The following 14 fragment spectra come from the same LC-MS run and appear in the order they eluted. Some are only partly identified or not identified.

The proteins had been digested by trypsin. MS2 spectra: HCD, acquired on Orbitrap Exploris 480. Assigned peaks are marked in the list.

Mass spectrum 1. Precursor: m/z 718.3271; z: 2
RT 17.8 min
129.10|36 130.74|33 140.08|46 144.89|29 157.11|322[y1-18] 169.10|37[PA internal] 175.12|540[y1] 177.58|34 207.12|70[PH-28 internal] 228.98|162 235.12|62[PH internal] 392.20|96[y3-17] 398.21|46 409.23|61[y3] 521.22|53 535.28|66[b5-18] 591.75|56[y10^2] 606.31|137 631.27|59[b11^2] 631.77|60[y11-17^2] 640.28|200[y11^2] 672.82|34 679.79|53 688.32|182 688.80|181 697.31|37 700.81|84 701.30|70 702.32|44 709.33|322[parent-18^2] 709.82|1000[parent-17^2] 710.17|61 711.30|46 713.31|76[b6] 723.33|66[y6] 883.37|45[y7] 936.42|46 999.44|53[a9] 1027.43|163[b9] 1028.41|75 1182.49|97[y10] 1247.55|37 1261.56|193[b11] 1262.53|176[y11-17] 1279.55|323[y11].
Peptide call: RPPAMC[Carbamidomethyl]PGC[Carbamidomethyl]PHR
Conf.: almost certain, 98%
Alternative assignments: -
Elemental formula: C58H94N22O15S3
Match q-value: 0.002
Stretches of unproven order: P3-M5, P7-C9, P10-H11

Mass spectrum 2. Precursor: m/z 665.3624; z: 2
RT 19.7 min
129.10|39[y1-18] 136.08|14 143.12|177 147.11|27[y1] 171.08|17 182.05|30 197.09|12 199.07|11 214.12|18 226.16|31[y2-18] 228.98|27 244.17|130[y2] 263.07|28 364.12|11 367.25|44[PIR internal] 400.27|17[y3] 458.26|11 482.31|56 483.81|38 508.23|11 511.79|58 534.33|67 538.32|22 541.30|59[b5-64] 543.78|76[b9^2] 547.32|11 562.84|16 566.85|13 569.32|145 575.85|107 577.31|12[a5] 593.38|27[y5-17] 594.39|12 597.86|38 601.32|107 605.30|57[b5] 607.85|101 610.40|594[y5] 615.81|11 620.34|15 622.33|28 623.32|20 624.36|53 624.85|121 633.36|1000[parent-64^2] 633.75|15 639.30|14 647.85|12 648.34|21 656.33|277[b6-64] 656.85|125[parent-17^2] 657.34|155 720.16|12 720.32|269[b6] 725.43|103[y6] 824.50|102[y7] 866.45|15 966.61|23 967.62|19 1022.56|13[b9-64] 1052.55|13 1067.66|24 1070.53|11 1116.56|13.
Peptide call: EM[Oxidation]TKVDPIRPK
Conf.: almost certain, 99%
Alternative assignments: -
Elemental formula: C57H100N16O18S
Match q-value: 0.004
Stretches of unproven order: E1-K4, P7-I8

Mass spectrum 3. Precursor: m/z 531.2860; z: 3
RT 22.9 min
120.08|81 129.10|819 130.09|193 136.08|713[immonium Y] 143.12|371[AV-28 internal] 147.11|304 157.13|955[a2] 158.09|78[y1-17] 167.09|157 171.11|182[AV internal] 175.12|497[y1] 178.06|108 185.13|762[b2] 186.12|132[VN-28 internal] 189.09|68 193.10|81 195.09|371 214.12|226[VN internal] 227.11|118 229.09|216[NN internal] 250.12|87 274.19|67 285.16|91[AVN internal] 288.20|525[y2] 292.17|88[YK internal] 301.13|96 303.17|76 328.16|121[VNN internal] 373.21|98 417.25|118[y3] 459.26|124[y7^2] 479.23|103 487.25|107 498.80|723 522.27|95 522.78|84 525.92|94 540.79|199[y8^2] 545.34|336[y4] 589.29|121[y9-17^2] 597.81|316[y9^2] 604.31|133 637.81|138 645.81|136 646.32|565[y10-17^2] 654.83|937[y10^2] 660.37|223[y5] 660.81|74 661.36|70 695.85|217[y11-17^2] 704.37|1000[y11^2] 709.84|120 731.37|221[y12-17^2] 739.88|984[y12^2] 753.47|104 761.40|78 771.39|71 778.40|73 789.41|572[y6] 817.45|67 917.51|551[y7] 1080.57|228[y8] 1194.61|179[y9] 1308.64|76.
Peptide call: LAVNNYKEDKELR
Conf.: almost certain, 99%
Alternative assignments: -
Elemental formula: C69H114N20O23
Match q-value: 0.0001
Stretches of unproven order: none

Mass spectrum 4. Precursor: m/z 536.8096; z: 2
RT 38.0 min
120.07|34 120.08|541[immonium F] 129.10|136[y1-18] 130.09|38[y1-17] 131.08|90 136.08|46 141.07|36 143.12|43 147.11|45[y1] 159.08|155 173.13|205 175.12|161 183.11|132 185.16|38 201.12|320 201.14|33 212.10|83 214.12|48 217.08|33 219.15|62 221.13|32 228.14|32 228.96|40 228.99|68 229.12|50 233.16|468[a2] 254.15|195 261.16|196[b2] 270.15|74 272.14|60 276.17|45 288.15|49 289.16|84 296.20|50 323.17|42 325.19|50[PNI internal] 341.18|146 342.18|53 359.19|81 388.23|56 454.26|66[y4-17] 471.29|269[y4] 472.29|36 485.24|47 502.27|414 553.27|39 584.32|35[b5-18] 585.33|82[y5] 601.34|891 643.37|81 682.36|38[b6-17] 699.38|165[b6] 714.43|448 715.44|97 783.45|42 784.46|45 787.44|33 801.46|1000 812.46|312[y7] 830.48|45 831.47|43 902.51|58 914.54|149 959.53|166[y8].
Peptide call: IFLNNPNIK
Conf.: almost certain, 99%
Alternative assignments: -
Elemental formula: C50H81N13O13
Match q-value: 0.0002
Stretches of unproven order: L3-N4, N7-I8

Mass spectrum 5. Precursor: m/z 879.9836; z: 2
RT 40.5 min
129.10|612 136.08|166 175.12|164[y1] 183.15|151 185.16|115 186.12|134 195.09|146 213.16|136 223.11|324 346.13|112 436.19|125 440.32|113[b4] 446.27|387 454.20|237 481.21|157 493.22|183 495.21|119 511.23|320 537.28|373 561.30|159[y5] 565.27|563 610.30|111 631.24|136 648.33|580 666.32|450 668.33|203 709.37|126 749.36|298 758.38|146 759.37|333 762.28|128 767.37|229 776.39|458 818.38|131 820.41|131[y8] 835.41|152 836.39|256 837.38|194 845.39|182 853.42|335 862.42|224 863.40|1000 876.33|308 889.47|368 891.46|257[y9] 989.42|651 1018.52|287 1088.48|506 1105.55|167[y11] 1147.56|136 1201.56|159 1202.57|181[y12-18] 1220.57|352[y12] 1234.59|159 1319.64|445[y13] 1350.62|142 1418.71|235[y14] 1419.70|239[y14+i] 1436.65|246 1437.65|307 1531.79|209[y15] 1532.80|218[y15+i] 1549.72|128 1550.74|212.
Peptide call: KVLVVDDVATTGGSLER
Conf.: highly likely, 90%
Alternative assignments: -
Elemental formula: C75H131N21O27
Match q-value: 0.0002
Stretches of unproven order: K1-V2, D7-V8, T10-G12, G13-E16

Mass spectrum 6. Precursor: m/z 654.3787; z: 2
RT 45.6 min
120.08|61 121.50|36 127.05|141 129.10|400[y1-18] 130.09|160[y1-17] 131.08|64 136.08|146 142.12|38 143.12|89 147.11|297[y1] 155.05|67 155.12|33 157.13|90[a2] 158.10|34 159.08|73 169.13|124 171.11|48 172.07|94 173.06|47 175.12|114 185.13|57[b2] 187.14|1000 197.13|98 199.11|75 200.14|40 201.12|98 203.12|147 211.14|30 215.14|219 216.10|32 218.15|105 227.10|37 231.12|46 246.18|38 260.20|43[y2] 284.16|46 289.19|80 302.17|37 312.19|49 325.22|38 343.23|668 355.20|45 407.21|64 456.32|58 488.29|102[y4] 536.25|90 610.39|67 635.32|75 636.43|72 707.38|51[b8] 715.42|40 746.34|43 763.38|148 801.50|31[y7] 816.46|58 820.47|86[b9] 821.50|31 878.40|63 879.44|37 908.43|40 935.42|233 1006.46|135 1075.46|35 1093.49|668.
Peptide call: ALAGGHSLIPMLK
Conf.: highly likely, 90%
Alternative assignments: -
Elemental formula: C59H102N16O15S
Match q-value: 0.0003
Stretches of unproven order: A1-L2, A3-H6, S7-L8, P10-M11

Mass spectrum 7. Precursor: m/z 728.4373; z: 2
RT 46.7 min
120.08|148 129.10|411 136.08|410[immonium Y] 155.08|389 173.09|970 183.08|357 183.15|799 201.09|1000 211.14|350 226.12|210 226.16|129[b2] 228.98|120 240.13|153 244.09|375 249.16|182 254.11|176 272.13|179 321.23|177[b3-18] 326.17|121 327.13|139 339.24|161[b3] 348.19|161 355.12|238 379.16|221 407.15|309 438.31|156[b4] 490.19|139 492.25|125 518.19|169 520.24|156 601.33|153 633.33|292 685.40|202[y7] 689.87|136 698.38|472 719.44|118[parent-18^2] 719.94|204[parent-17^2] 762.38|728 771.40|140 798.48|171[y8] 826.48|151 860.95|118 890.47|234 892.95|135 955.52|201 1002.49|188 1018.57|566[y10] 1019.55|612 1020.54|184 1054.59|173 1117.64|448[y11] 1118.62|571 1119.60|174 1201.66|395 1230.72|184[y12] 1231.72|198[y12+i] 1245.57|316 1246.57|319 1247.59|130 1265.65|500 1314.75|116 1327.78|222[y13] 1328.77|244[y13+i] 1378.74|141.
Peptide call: KPIVGYIAGLTAPR
Conf.: highly likely, 90%
Alternative assignments: -
Elemental formula: C68H114N18O17
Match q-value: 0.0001
Stretches of unproven order: G5-Y6, A8-R14

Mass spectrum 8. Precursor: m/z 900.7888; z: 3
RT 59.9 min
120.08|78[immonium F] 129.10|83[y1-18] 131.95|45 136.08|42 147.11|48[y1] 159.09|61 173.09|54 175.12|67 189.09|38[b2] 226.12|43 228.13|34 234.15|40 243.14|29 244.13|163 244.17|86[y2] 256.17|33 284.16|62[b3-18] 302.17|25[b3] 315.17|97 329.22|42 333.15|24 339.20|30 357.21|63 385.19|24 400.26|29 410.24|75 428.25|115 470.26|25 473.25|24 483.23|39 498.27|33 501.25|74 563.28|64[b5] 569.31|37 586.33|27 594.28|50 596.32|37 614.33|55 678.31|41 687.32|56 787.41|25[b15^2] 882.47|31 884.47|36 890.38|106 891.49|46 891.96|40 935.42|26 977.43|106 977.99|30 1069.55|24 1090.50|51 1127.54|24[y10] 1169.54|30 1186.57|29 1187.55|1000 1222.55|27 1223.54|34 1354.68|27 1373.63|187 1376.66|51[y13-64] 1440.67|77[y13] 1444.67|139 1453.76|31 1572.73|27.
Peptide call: TSIFNALTGLNKPTDQSM[Oxidation]FTTTAPK
Conf.: highly likely, 90%
Alternative assignments: -
Elemental formula: C118H190N30O40S
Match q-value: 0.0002
Stretches of unproven order: T1-S2, F4-N5, A6-K12, P13-D15, Q16-A23
Likely also present: TAAIAWPLSPDDATSER/2 at m/z 900.94, with 173.09 b2, 175.12 y1, 244.13 b3, 428.25 b5, 614.33 b6, 678.31 y6, 890.38 y8, 1090.50 y10, 1187.55 y11, 1373.63 y12, 1444.67 y13

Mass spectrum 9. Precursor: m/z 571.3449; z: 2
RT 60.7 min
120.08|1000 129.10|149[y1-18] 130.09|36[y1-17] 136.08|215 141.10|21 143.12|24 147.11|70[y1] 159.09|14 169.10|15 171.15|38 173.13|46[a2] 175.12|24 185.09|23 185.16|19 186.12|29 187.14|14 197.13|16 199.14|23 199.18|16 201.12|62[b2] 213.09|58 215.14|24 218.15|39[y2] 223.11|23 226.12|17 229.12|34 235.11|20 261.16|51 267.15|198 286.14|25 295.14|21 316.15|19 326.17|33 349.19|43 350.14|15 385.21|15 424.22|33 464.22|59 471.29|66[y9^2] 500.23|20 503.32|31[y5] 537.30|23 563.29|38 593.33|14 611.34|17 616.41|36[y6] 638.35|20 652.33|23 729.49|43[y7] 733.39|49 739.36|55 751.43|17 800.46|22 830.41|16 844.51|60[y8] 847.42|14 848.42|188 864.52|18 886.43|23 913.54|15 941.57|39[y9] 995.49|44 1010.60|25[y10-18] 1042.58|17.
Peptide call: LSPDLLTAIAK
Conf.: almost certain, 99%
Alternative assignments: -
Elemental formula: C52H92N12O16
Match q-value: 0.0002
Stretches of unproven order: L1-S2, T7-I9

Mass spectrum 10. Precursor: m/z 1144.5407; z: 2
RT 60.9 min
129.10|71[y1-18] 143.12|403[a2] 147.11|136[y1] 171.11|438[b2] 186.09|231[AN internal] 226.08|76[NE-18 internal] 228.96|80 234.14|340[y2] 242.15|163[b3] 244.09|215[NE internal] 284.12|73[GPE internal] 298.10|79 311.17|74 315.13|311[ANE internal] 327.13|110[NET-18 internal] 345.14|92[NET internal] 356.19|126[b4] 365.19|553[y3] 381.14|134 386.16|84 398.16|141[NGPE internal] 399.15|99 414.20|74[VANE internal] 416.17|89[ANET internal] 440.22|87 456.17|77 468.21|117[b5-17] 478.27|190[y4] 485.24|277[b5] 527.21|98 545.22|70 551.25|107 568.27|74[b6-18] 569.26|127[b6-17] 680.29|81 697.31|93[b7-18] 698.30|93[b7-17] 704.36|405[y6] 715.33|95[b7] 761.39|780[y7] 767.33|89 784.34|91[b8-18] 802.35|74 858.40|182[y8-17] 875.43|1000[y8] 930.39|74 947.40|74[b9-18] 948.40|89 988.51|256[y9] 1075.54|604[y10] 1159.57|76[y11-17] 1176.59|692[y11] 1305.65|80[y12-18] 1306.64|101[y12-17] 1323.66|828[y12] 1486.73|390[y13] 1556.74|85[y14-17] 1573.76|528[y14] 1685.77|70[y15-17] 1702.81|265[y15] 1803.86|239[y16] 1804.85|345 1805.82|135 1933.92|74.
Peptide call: AVANETESYFTSINGPEIMSK
Conf.: almost certain, 99%
Alternative assignments: -
Elemental formula: C99H154N24O36S
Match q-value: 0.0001
Stretches of unproven order: A1-V2, P16-E17

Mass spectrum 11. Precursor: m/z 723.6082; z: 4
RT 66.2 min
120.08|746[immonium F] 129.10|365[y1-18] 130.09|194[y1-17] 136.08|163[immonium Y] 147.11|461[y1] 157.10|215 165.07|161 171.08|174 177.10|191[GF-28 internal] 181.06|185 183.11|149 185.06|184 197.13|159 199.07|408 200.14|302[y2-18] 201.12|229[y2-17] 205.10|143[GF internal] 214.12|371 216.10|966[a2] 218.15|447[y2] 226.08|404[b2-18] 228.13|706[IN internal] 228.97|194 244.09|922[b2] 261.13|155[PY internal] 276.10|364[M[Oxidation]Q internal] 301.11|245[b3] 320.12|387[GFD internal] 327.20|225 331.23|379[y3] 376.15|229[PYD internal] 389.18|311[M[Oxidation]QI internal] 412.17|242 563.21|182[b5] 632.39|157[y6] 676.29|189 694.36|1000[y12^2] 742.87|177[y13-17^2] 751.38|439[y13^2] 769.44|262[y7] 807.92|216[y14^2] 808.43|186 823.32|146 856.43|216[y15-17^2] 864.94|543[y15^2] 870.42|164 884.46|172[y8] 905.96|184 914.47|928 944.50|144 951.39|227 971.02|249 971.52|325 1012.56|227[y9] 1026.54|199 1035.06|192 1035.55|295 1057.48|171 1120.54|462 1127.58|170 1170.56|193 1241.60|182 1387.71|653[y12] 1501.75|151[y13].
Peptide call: NEGFDVM[Oxidation]QIINLNPYDKDHAMVLAK
Conf.: almost certain, 99%
Alternative assignments: -
Elemental formula: C127H199N33O40S2
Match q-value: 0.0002
Stretches of unproven order: N1-E2, F4-D5, V6-I10, P14-D16, A20-V22

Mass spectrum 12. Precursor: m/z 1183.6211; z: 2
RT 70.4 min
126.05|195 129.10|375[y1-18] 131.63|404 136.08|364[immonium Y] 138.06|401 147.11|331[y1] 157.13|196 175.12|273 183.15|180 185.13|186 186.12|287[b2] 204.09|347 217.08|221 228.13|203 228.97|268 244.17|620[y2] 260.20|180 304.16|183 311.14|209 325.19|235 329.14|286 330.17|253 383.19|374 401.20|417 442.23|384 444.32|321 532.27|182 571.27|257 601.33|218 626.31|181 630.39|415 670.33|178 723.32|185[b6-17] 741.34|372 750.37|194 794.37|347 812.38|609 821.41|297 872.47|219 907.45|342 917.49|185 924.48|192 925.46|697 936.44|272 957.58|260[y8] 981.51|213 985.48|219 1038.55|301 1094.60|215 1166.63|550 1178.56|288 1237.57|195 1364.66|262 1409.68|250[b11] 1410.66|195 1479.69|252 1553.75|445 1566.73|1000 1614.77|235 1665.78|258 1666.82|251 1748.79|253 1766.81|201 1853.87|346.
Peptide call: GKVYEYEYYTLPLNLYIPK
Conf.: about even, 60%
Alternative assignments: something else (about even, 40%)

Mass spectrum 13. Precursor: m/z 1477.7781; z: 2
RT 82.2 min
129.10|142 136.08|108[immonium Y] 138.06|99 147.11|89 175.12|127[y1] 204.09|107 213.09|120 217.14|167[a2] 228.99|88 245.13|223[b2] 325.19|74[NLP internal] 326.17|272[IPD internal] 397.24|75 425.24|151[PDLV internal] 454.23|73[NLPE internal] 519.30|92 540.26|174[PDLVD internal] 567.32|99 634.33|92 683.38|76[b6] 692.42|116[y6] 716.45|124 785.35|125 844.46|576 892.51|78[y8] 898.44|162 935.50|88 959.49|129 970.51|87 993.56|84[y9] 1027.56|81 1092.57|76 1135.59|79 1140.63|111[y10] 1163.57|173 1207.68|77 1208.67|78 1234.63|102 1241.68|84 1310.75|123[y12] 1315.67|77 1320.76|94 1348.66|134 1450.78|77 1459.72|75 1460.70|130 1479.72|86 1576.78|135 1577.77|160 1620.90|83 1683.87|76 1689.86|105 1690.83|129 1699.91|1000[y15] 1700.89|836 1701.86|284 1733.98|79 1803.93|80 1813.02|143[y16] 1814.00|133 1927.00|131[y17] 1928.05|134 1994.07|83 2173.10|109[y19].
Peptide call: MIIPDLVDMNLPEYGLFTSIGIFSIR
Conf.: highly likely, 90%
Alternative assignments: -
Elemental formula: C137H216N30O38S2
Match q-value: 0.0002
Stretches of unproven order: M1-I2, I3-L6, D8-M9, P12-Y14, G15-L16, S19-I20, G21-I25

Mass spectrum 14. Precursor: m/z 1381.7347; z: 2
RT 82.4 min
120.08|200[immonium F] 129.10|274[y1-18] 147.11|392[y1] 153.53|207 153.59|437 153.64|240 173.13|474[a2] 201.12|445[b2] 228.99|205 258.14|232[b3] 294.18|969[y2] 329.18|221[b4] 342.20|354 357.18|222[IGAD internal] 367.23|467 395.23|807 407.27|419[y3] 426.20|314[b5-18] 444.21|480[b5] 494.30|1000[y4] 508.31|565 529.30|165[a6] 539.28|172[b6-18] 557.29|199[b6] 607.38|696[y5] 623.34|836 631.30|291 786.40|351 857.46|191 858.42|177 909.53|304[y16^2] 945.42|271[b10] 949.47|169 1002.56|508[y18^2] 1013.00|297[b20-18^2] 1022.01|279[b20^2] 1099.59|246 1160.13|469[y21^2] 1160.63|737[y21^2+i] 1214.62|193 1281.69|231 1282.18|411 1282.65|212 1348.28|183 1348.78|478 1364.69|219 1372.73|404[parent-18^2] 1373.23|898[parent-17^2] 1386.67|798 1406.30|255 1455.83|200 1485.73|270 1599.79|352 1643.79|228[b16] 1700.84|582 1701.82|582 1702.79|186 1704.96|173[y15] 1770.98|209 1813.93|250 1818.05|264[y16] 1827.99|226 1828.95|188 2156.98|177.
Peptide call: SIGADISDADINSIRDLANTILSLFK
Conf.: almost certain, 99%
Alternative assignments: -
Elemental formula: C120H200N32O42
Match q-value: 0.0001
Stretches of unproven order: S1-I2, S7-D8, A9-D10, N12-D16, L17-T20